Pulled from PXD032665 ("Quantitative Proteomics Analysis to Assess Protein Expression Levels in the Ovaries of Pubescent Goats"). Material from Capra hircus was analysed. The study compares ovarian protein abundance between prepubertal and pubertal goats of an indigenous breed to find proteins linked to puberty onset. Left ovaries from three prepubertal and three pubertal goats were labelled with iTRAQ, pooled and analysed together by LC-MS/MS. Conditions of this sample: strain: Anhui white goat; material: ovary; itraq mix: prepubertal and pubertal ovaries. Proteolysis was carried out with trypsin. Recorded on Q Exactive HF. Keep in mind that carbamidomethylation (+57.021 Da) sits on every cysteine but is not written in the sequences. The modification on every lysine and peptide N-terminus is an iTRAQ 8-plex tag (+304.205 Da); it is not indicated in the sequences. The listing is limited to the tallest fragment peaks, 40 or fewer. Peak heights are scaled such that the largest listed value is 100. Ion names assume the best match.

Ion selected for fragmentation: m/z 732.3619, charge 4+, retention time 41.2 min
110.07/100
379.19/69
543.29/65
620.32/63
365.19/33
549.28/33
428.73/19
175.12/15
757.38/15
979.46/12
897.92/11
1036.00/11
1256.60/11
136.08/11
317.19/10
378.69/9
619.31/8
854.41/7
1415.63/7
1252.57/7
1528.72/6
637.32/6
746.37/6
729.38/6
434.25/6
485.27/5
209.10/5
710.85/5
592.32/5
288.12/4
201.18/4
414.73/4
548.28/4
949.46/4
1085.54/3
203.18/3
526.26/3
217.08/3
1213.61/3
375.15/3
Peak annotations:
m/z 175.12: y1
m/z 317.19: y3
m/z 543.29: y5
m/z 637.32: y11^2
m/z 710.85: y12^2
m/z 746.37: y13^2
m/z 854.41: y15^2
m/z 897.92: y16^2
m/z 979.46: y17^2
m/z 1036.00: y18^2
m/z 1085.54: y19^2
m/z 434.25: b1
m/z 549.28: b2
m/z 620.32: b3
m/z 757.38: b4
m/z 379.19: b4^2
m/z 428.73: b5^2
m/z 485.27: b6^2
m/z 526.26: y5-NH3
m/z 1256.60: y11-NH3
m/z 592.32: a3
m/z 729.38: a4
m/z 209.10: int AH
m/z 217.08: int SE
m/z 288.12: int SEA
m/z 375.15: int SSEA
m/z 110.07: imm. H
m/z 136.08: imm. Y
Potential peptides:
  EDAHVLYSSEAFPTNFRDPEAAR (confident, 99%)
Modified residues: only the fixed ones | Chemical formula: C122[13C]7H192N35[15N]O42 | Theoretical neutral mass: 2925.4200 Da | Precursor mass error: -0.5 ppm | Share of listed intensity explained: 85% | Bonds covered: 14 of 22 | Protein match: Serpin domain-containing protein (LOC102174166, A0A452EWZ3) | Protein positions: 217-239 | Organism: Capra hircus